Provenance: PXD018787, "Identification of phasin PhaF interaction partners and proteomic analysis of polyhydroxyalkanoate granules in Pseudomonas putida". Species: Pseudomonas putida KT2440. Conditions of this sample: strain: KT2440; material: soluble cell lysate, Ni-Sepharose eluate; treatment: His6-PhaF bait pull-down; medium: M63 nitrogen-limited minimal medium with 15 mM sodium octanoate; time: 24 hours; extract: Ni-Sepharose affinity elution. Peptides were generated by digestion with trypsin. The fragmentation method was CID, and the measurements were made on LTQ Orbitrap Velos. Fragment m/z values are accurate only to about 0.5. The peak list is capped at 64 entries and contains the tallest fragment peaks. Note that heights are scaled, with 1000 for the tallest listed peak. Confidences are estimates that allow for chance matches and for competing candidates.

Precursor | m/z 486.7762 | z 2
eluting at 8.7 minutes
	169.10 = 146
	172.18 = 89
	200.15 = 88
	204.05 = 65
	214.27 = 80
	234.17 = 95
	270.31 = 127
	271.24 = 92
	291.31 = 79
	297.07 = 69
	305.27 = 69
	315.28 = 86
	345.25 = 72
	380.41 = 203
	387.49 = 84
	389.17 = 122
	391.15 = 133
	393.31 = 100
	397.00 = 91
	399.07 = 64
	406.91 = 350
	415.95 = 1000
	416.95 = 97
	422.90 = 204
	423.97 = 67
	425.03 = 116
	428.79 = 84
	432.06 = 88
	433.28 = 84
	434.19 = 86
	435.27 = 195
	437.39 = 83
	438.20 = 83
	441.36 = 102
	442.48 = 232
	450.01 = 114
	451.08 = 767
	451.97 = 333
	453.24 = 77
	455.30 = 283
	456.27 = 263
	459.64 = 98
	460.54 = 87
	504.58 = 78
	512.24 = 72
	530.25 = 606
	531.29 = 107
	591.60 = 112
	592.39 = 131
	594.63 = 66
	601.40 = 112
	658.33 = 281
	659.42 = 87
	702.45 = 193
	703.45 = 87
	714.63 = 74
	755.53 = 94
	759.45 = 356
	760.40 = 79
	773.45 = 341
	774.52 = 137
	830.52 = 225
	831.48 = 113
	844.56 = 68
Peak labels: no assignments
Match: unknown